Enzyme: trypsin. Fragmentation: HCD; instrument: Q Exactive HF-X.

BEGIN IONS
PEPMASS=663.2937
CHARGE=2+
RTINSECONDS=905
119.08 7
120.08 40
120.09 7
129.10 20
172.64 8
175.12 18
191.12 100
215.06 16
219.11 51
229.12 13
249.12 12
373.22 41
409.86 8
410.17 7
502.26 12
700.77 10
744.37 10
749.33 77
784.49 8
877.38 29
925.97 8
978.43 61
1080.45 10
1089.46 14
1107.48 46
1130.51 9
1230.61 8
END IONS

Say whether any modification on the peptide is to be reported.
Yes, the following: carbamidomethylation on C7.

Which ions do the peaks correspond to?
175.12 → y1
373.22 → y3
502.26 → y4
749.33 → y6
877.38 → y7
978.43 → y8
1107.48 → y9
219.11 → b2
1089.46 → y9-H2O
191.12 → a2
120.08 → Imm-F

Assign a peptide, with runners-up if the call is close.
AFETQSC(+57.02)EPTR - 99%

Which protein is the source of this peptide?
Complement component C7 (C7, P10643), residues 67 to 77.

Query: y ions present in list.
y1, y3, y4, y6, y7, y8 and y9.

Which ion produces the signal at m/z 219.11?
What appears at m/z 219.11 is b2, namely the first 2 residues (AF), charge 1+.